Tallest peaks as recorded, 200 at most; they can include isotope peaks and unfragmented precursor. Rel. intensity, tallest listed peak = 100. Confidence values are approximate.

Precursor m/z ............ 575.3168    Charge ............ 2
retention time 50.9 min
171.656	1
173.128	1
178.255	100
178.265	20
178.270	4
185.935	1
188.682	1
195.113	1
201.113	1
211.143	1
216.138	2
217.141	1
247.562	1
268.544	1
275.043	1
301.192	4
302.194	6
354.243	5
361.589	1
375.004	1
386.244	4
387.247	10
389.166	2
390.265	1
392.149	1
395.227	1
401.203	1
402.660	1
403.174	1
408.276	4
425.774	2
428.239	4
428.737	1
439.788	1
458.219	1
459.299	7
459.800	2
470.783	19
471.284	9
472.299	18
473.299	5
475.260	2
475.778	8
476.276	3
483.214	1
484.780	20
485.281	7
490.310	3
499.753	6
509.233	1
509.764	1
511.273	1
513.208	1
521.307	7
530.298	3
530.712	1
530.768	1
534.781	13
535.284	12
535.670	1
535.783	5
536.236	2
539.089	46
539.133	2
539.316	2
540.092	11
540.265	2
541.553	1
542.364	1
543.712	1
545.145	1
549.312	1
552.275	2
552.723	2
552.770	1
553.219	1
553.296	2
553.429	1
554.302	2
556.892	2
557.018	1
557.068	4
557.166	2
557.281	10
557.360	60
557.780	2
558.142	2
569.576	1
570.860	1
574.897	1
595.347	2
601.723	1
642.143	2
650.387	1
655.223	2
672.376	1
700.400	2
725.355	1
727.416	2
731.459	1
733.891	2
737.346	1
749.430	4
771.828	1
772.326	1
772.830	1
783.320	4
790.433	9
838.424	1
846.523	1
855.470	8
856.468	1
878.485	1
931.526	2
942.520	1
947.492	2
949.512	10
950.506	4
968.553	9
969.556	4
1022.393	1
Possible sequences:
* TVAEGLRQLY (0.90)
Mods: none; Molecular formula: C51H84N14O16; Theoretical neutral mass: 1148.6190 Da; Precursor error: +0.1 ppm; Share of listed intensity explained: 15%; Backbone bonds with an ion: 7 of 9; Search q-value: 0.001; Protein's organism: Homo sapiens; Measured neutral mass: 1148.619 Da
Peak identities: a2+ at 173.128, b4+ at 401.203, b8++ at 428.239, b8++ isotope at 428.737, b5+ at 458.219, y8++ at 475.260, b9-H2O++ at 475.778, b9-H2O++ isotope at 476.276, b9++ at 484.780, b9++ isotope at 485.281, b6-H2O+ at 553.296, b7+ at 727.416, y6+ at 749.430, b8+ at 855.470, b8+ isotope at 856.468, y7+ at 878.485, y8+ at 949.512, b9+ at 968.553, b9+ isotope at 969.556

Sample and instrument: Source organism: Homo sapiens. Sample conditions: material: brain tumor tissue; clinical group: medulloblastoma; extract: HLA class I immunoprecipitation (W6/32). Enzyme: none (no digestion step). The fragmentation method was CID, and the measurements were made on Orbitrap Fusion Lumos.